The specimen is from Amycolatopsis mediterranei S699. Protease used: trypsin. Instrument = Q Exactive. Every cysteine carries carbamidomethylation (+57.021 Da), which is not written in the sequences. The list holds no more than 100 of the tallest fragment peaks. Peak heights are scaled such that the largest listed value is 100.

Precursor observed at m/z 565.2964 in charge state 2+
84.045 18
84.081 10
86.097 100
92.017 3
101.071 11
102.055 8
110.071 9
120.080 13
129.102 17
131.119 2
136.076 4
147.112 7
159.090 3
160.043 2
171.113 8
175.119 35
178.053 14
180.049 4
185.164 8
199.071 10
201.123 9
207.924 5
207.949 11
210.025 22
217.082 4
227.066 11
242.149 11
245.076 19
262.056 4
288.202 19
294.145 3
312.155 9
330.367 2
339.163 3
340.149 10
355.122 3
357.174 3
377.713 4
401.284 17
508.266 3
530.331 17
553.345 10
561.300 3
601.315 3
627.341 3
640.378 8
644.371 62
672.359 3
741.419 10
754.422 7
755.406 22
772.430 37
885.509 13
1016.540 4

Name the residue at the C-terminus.
Arginine (R).

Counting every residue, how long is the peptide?
The peptide has 9 residues.

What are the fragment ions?
y1 +R at 175.119; y2 +L at 288.202; y3 +L at 401.284; y4 +E at 530.331; y5 +N at 644.371; y6 +Q at 772.430; y7 +L at 885.509; b2 +ED at 245.076; y5-NH3 at 627.341; y6-H2O at 754.422; y6-NH3 at 755.406; y6-H2O 2+ at 377.713; b2-H2O at 227.066; b3-H2O at 340.149; a1 at 102.055; a2 at 217.082; internal LQ at 242.149; internal DLQ at 357.174; immonium E-H2O at 84.045; immonium L/I at 86.097; immonium Q at 101.071

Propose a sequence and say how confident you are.
EDLQNELLR
How sure: 99%

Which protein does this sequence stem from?
ABC-type quaternary amine transporter (RAM_40905, A0A9R0UDB6), residues 173 to 181.

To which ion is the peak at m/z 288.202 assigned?
The annotation at m/z 288.202 is y2, which stands for the last 2 residues (LR), charge 1+.

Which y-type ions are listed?
y1, y2, y3, y4, y5, y6 and y7.